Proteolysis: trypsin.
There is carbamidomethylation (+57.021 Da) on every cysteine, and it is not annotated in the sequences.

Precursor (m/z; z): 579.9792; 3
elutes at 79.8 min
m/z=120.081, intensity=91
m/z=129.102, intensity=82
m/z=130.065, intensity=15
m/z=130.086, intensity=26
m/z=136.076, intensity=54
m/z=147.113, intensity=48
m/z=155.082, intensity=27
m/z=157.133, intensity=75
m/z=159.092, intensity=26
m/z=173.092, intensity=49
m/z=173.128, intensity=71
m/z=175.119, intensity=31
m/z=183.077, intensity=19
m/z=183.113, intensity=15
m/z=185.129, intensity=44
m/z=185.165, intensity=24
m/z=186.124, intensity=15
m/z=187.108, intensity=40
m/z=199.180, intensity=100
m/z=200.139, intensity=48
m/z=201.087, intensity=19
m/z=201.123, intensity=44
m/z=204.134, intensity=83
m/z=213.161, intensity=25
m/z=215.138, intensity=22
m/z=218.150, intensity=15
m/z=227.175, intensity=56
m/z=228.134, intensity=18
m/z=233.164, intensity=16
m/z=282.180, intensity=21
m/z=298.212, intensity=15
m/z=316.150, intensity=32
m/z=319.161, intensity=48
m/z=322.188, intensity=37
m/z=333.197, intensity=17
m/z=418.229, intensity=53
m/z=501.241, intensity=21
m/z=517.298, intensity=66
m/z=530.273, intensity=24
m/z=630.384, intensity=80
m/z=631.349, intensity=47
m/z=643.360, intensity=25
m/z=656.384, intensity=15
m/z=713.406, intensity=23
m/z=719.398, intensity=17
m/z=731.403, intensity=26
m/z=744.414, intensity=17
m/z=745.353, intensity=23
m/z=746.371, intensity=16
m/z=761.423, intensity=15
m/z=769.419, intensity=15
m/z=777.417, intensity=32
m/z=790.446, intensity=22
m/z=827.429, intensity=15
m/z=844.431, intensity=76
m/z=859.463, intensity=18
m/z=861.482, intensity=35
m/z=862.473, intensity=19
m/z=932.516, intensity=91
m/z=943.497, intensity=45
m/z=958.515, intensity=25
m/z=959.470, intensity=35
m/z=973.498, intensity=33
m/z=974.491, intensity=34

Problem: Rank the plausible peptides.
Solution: EAPLHISNVM(+15.99)LVVDGK [firm, 99%]

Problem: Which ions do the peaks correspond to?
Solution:
y1: 147.11
y2: 204.13
y3: 319.16
y4: 418.23
y5: 517.30
y6: 630.38
y7: 777.42
y14++: 769.42
b2: 201.09
y1-H2O: 129.10
y1-NH3: 130.09
y2-H2O: 186.12
y2-NH3: 187.11
y8-NH3: 859.46
y9-NH3: 973.50
b2-H2O: 183.08
b5-H2O: 530.27
b6-H2O: 643.36
b8-H2O: 844.43
b9-H2O: 943.50
a2: 173.09
int APL: 282.18

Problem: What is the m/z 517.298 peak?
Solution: The m/z 517.298 peak is y5, meaning the last 5 residues (VVDGK), charge 1+.

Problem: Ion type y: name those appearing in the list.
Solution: y1, y2, y3, y4, y5, y6, y7 and y14.